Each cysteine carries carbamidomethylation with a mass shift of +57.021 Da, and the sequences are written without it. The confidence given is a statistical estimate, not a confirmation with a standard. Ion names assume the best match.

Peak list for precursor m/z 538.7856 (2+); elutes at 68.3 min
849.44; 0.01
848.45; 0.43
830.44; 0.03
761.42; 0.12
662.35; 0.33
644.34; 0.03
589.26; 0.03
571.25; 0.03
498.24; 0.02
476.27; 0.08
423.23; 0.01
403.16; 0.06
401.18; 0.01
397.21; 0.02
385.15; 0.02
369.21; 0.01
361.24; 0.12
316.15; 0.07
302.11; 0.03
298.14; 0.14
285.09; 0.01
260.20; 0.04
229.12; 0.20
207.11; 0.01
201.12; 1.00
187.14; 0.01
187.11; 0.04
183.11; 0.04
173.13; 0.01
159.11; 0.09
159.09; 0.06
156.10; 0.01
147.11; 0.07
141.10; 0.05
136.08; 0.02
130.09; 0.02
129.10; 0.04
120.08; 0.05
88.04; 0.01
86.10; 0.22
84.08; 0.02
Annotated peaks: 147.11 = y1 +K | 260.20 = y2 +L | 361.24 = y3 +T | 476.27 = y4 +D | 662.35 = y5 +W | 761.42 = y6 +V | 848.45 = y7 +S | 229.12 = b2 +DL | 316.15 = b3 +S | 129.10 = y1-H2O | 130.09 = y1-NH3 | 644.34 = y5-H2O | 830.44 = y7-H2O | 298.14 = b3-H2O | 397.21 = b4-H2O | 88.04 = a1 | 201.12 = a2 | 159.11 = int(SV-CO) | 187.11 = int(SV) | 302.11 = int(WD) | 385.15 = int(WDT-H2O) | 401.18 = int(VWD) | 403.16 = int(WDT) | 84.08 = immonium K-NH3 | 86.10 = immonium L/I | 159.09 = immonium W
Rank 1: DLSVWDTLK (99%)
Modifications: none
Elemental formula: C49H77N11O16
Monoisotopic mass: 1075.5550 Da
Backbone bonds with an ion: 7 of 8
Organism: Sordaria macrospora
Neutral mass: 1075.557 Da
Residues whose order the peaks leave open: D1-L2

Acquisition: This sample is of Sordaria macrospora origin. Recorded for this sample: strain: R19027 (wild type); genotype: wild type; genome: PRJNA391581; material: mycelium; time: 7 days; medium: BMM liquid medium; method: trypsin digestion, pH 8. The proteins had been digested by trypsin.